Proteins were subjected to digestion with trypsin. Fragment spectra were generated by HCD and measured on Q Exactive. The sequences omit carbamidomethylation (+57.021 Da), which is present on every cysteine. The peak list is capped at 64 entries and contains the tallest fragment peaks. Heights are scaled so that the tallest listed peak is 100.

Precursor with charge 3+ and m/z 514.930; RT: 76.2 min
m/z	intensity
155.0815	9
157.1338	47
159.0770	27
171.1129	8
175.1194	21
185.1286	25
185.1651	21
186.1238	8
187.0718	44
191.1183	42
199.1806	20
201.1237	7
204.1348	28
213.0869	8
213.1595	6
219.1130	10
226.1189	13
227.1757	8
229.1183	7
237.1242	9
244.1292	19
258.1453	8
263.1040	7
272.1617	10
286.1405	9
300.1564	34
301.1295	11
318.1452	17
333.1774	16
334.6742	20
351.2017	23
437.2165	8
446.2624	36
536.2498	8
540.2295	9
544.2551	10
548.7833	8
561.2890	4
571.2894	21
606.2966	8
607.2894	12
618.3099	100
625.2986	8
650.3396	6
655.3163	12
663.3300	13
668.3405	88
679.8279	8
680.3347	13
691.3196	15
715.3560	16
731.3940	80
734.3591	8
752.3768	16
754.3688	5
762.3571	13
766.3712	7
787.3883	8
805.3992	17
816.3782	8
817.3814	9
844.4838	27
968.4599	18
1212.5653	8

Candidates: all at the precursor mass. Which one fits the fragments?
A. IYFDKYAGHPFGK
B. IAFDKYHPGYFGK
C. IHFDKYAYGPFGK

Result: B, IAFDKYHPGYFGK. Matching the b and y ions to the spectrum gives 3 for A, 12 for B and 5 for C.

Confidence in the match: 99%
Labelled peaks: y2 (204.1348) | y3 (351.2017) | y5 (571.2894) | y6 (668.3405) | y6++ (334.6742) | y7 (805.3992) | y8 (968.4599) | y9++ (548.7833) | y10++ (606.2966) | y11++ (679.8279) | y12++ (715.3560) | b2 (185.1286) | y2-H2O (186.1238) | a2 (157.1338) | int PGY (318.1452) | int DKYH (544.2551)